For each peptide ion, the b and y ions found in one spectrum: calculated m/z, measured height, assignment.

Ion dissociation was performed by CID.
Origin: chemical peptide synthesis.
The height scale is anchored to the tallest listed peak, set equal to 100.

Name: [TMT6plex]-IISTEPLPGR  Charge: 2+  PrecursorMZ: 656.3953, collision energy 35
329.193, 9 y3 / 343.254, 24 b1 / 428.730, 2 y8 2+ / 456.338, 15 b2 / 539.330, 100 y5 / 543.370, 7 b3 / 644.418, 6 b4 / 668.373, 2 y6 /
769.420, 6 y7 / 773.461, 71 b5 / 856.452, 23 y8 / 870.513, 4 b6 / 969.536, 37 y9 / 983.597, 22 b7 / 1137.672, 3 b9

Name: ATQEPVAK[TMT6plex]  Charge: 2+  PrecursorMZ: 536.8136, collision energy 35
301.151, 4 b3 / 322.221, 6 y4 2+ / 376.276, 21 y1 / 386.742, 5 y5 2+ / 430.193, 54 b4 / 447.313, 12 y2 / 450.771, 16 y6 2+ / 501.295, 4 y7 2+ /
527.246, 57 b5 / 546.381, 2 y3 / 626.314, 6 b6 / 643.434, 100 y4 / 697.352, 11 b7 / 772.477, 13 y5 / 900.535, 2 y6

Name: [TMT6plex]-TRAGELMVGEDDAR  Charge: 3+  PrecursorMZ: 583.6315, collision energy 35
246.156, 17 y2 / 361.183, 2 y3 / 372.714, 2 b5 2+ / 429.256, 1 b6 2+ / 476.210, 1 y4 / 494.776, 4 b7 2+ / 544.310, 6 b8 2+ / 567.758, 100 y10 2+ /
572.821, 2 b9 2+ / 615.378, 1 b4 / 637.342, 4 b10 2+ / 662.274, 3 y6 / 694.856, 11 b11 2+ / 744.420, 1 b5 / 752.369, 83 b12 2+ / 761.342, 2 y7 /
787.888, 2 b13 2+ / 892.383, 1 y8

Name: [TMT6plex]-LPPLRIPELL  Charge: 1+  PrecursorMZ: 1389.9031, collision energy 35
650.444, 4 b4 / 740.466, 3 y6 / 806.545, 31 b5 / 853.551, 1 y7 / 919.629, 15 b6 / 950.603, 2 y8 / 1016.682, 2 b7 / 1047.656, 40 y9 /
1145.724, 100 b8 / 1258.808, 29 b9

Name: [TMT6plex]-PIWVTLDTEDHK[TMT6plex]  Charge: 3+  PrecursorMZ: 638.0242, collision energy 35
257.171, 33 y2 2+ / 314.684, 17 y3 2+ / 376.276, 94 y1 / 429.730, 56 y5 2+ / 440.307, 17 b2 / 487.243, 11 y6 2+ / 513.335, 50 y2 / 543.785, 11 y7 2+ /
594.309, 22 y8 2+ / 626.386, 61 b3 / 628.362, 28 y3 / 725.455, 39 b4 / 736.883, 6 y10 2+ / 757.404, 22 y4 / 768.898, 100 b11 2+ / 793.425, 39 y11 2+ /
826.502, 28 b5 / 858.452, 17 y5 / 939.586, 17 b6 / 973.479, 11 y6 / 1054.613, 44 b7 / 1187.611, 6 y8 / 1284.704, 6 b9 / 1399.731, 11 b10

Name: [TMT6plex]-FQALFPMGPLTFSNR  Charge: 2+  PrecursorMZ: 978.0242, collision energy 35
376.194, 27 y3 / 377.239, 18 b1 / 446.238, 3 y8 2+ / 505.297, 27 b2 / 523.262, 9 y4 / 560.284, 3 y10 2+ / 576.334, 52 b3 / 624.310, 5 y5 /
633.819, 3 y11 2+ / 689.418, 48 b4 / 690.361, 38 y12 2+ / 725.879, 3 y13 2+ / 737.394, 5 y6 / 789.909, 15 y14 2+ / 834.447, 50 y7 / 836.487, 100 b5 /
891.468, 32 y8 / 933.540, 14 b6 / 1022.509, 12 y9 / 1064.580, 12 b7 / 1119.562, 97 y10 / 1121.602, 29 b8 / 1218.654, 3 b9 / 1266.630, 35 y11 /
1331.738, 6 b10 / 1379.714, 17 y12 / 1432.786, 5 b11 / 1450.751, 15 y13 / 1578.810, 12 y14 / 1579.854, 15 b12 / 1780.929, 3 b14

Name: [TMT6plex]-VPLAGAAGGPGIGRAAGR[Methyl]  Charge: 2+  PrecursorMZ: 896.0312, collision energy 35
329.239, 56 b1 / 388.230, 4 y4 / 426.291, 3 b2 / 463.270, 1 y10 2+ / 527.299, 4 y12 2+ / 539.375, 11 b3 / 544.331, 1 y5 / 562.818, 2 y13 2+ /
591.329, 2 y14 2+ / 601.353, 3 y6 / 610.413, 16 b4 / 626.847, 4 y15 2+ / 667.434, 9 b5 / 683.389, 1 y16 2+ / 702.420, 3 b14 2+ / 714.437, 5 y7 /
731.916, 100 y17 2+ / 737.938, 4 b15 2+ / 738.471, 15 b6 / 771.458, 3 y8 / 773.457, 6 b16 2+ / 801.968, 18 b17 2+ / 809.508, 23 b7 / 866.530, 32 b8 /
868.511, 27 y9 / 923.551, 13 b9 / 925.533, 5 y10 / 982.554, 7 y11 / 1020.604, 3 b10 / 1053.591, 6 y12 / 1077.625, 5 b11 / 1124.628, 3 y13 /
1181.650, 9 y14 / 1190.709, 8 b12 / 1247.731, 3 b13 / 1252.687, 3 y15 / 1365.771, 1 y16 / 1403.832, 11 b14 / 1462.824, 40 y17 / 1474.869, 1 b15 /
1545.906, 3 b16 / 1602.928, 7 b17

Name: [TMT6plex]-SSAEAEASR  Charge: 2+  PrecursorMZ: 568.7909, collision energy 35
175.119, 13 y1 / 231.619, 1 y4 2+ / 262.151, 3 y2 / 317.202, 11 b1 / 333.188, 52 y3 / 404.234, 7 b2 / 462.231, 6 y4 / 475.271, 16 b3 /
533.268, 78 y5 / 604.314, 76 b4 / 662.310, 9 y6 / 675.351, 31 b5 / 733.348, 8 y7 / 804.394, 100 b6 / 820.380, 20 y8 / 875.431, 33 b7 /
962.463, 24 b8

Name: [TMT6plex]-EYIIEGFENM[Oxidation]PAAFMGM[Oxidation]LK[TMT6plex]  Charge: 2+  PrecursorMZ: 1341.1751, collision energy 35
522.276, 21 b2 / 635.360, 37 b3 / 636.395, 5 y3 / 693.417, 11 y4 / 748.444, 32 b4 / 824.457, 16 y5 / 877.487, 58 b5 / 934.508, 16 b6 /
971.526, 21 y6 / 1042.563, 11 y7 / 1081.577, 26 b7 / 1210.619, 100 b8 / 1324.662, 11 b9 / 1471.698, 53 b10 / 1600.773, 5 y12 / 1639.787, 11 b12 /
1710.825, 11 b13 / 1804.863, 11 y14 / 1857.893, 11 b14 / 1933.906, 11 y15

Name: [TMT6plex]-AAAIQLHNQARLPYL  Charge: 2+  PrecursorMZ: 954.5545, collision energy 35
295.165, 1 y2 / 301.207, 10 b1 / 372.244, 24 b2 / 392.218, 5 y3 / 443.282, 39 b3 / 467.787, 2 b7 2+ / 505.302, 6 y4 / 524.809, 4 b8 2+ /
556.366, 34 b4 / 588.838, 9 b9 2+ / 612.846, 2 y10 2+ / 624.357, 6 b10 2+ / 661.403, 19 y5 / 684.424, 57 b5 / 702.407, 100 b11 2+ / 732.440, 16 y6 /
733.417, 6 y12 2+ / 758.949, 79 b12 2+ / 768.936, 3 y13 2+ / 797.508, 44 b6 / 804.454, 9 y14 2+ / 807.476, 18 b13 2+ / 860.499, 18 y7 / 889.007, 62 b14 2+ /
934.567, 25 b7 / 974.542, 35 y8 / 1048.610, 13 b8 / 1111.601, 65 y9 / 1176.669, 11 b9 / 1224.685, 34 y10 / 1247.706, 12 b10 / 1352.743, 41 y11 /
1403.807, 8 b11 / 1465.827, 22 y12 / 1516.891, 11 b12 / 1536.865, 15 y13 / 1607.902, 16 y14

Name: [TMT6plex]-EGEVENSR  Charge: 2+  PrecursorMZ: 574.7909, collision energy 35
175.119, 8 y1 / 253.122, 2 y4 2+ / 262.151, 4 y2 / 359.213, 35 b1 / 376.194, 70 y3 / 416.234, 7 b2 / 505.237, 9 y4 / 545.277, 80 b3 /
604.305, 47 y5 / 644.345, 59 b4 / 733.348, 6 y6 / 773.388, 100 b5 / 790.369, 51 y7 / 887.431, 31 b6 / 974.463, 27 b7

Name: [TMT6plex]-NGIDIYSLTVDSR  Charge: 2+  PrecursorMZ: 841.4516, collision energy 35
262.151, 47 y2 / 344.213, 12 b1 / 401.235, 12 b2 / 514.319, 12 b3 / 577.294, 6 y5 / 629.346, 100 b4 / 742.430, 24 b5 / 777.410, 24 y7 /
905.493, 24 b6 / 940.473, 24 y8 / 992.525, 12 b7 / 1053.557, 88 y9 / 1105.609, 12 b8 / 1168.584, 18 y10 / 1206.657, 12 b9 / 1338.690, 6 y12 /
1420.752, 82 b11 / 1507.784, 6 b12

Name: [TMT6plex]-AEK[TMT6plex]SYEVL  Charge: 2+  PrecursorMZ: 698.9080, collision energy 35
301.207, 2 b1 / 430.250, 6 b2 / 437.774, 5 b4 2+ / 519.305, 17 b5 2+ / 583.827, 94 b6 2+ / 633.361, 100 b7 2+ / 787.508, 1 b3 / 967.566, 7 y6 /
1037.603, 2 b5 / 1096.609, 3 y7 / 1166.646, 2 b6